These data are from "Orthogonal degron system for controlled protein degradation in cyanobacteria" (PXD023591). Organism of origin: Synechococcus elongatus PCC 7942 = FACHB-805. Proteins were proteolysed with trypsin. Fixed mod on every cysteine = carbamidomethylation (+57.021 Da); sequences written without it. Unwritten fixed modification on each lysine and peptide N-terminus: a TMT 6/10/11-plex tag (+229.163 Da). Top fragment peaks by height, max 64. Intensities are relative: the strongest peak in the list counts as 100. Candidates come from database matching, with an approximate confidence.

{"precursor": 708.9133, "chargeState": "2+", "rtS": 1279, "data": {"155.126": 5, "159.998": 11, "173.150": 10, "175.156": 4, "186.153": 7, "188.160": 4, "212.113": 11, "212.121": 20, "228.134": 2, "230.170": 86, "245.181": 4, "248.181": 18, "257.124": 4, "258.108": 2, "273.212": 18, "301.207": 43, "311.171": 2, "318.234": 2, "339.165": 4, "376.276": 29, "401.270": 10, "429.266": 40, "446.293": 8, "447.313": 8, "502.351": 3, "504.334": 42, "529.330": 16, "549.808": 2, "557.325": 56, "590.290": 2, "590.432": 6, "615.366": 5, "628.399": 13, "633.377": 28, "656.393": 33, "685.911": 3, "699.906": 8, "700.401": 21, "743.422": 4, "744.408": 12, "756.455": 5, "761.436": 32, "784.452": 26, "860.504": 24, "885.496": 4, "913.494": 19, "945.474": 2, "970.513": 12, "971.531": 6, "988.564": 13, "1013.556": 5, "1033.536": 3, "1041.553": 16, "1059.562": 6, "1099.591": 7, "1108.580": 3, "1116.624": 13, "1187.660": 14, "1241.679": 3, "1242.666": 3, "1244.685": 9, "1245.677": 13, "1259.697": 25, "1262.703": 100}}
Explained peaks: 228.134 -> int(QV) | 230.170 -> tag ion | 257.124 -> int(QQ) | 258.108 -> int(QE) | 273.212 -> a(1) | 301.207 -> b(1) | 376.276 -> y(1) | 401.270 -> a(2) | 429.266 -> b(2) | 447.313 -> y(2) | 504.334 -> y(3) | 529.330 -> a(3) | 549.808 -> y(8)-H2O^2 | 557.325 -> b(3) | 615.366 -> y(4)-H2O | 628.399 -> a(4) | 633.377 -> y(4) | 656.393 -> b(4) | 699.906 -> prec-H2O^2 | 700.401 -> prec-NH3^2 | 743.422 -> y(5)-H2O | 744.408 -> y(5)-NH3 | 756.455 -> a(5) | 761.436 -> y(5) | 784.452 -> b(5) | 860.504 -> y(6) | 885.496 -> a(6) | 913.494 -> b(6) | 970.513 -> b(7) | 971.531 -> y(7)-NH3 | 988.564 -> y(7) | 1013.556 -> a(8) | 1041.553 -> b(8) | 1099.591 -> y(8)-NH3 | 1116.624 -> y(8)
Matches: {"AQQVQEGAK": "99%"}
Theoretical neutral mass: 1415.8138 Da | Mass error: -1.3 ppm | Protein: Nucleoid-associated protein Synpcc7942_0464 (Synpcc7942_0464, Q8GMT0) | Protein's organism: Synechococcus elongatus | Measured neutral mass: 1415.812 Da | Stretches of unproven order: none